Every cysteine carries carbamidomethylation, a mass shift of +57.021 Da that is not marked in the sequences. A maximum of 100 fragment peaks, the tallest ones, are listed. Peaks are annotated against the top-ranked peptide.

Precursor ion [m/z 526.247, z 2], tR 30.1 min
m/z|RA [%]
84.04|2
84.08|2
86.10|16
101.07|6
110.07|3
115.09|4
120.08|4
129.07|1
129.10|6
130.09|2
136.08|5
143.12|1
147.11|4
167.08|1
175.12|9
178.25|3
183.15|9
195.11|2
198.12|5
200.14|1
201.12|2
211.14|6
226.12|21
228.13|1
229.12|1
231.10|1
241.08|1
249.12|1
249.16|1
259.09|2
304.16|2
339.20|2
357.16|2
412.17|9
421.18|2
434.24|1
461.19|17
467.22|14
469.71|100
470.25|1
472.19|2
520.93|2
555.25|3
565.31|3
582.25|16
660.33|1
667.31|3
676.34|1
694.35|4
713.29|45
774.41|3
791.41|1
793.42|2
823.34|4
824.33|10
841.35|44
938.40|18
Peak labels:
y1: 175.12
y2: 304.16
y3: 467.22
y4: 582.25
y5: 713.29
y6: 841.35
y6^2+: 421.18
y7: 938.40
y7^2+: 469.71
b2: 211.14
b3: 339.20
b4: 470.25
y6-H2O: 823.34
y6-NH3: 824.33
y6-H2O^2+: 412.17
y7-NH3^2+: 461.19
a2: 183.15
PQ-CO internal: 198.12
PQ internal: 226.12
PQM internal: 357.16
PQMD internal: 472.19
immonium E-H2O: 84.04
immonium L/I: 86.10
immonium Q: 101.07
immonium Y: 136.08
Possible identities:
  LPQMDYER, 99%
Monoisotopic mass: 1050.4804 Da
Explained intensity: 84%
Backbone bonds with an ion: 7 of 7
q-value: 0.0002
Neutral mass: 1050.479 Da
Termini: one end was not made by the enzyme
Order not shown by the fragments: none

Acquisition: Sample source (organism): Prevotella intermedia ATCC 25611 = DSM 20706. Sample details: strain: ATCC 25611. Digestion: trypsin. The instrument was Orbitrap Fusion Lumos.